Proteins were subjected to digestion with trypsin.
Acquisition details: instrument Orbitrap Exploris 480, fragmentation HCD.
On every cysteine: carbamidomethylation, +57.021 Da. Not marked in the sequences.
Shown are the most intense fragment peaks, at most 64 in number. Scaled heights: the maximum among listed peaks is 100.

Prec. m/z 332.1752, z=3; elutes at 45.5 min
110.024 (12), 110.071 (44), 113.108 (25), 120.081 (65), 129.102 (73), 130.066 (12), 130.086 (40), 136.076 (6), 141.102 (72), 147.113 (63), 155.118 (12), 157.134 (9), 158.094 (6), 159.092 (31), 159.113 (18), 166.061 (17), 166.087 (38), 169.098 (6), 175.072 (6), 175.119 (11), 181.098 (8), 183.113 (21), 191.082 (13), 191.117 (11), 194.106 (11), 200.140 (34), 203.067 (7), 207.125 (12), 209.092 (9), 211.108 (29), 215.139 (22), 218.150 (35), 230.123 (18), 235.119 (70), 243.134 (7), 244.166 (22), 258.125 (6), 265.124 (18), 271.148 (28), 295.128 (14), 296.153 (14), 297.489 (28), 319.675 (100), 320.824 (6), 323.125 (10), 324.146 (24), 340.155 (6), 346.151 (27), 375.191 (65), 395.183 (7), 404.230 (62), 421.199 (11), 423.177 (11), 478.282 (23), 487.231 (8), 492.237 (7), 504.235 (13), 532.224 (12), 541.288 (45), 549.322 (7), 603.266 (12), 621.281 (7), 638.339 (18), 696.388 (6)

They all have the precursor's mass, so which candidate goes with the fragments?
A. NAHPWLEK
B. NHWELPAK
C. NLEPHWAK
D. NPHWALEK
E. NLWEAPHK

Answer: C (NLEPHWAK). Looking at matched b and y ions, we get 1 for A, 2 for B, 7 for C, 1 for D and 2 for E.

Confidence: very high
Interpreted peaks: 110.071: imm. H, 129.102: y(1)-H2O, 130.086: y(1)-NH3, 147.113: y(1), 159.092: imm. W, 194.106: y(3)-NH3++, 200.140: a(2), 207.125: internal PH-CO, 211.108: b(2)-NH3, 215.139: internal LE-CO, 218.150: y(2), 235.119: internal PH, 243.134: internal LE, 258.125: internal WA, 271.148: y(4)++, 296.153: internal HW-CO, 319.675: y(5)++, 324.146: internal HW, 375.191: y(6)-H2O++, 395.183: internal HWA, 404.230: y(3), 421.199: internal PHW, 492.237: internal PHWA, 541.288: y(4), 638.339: y(5)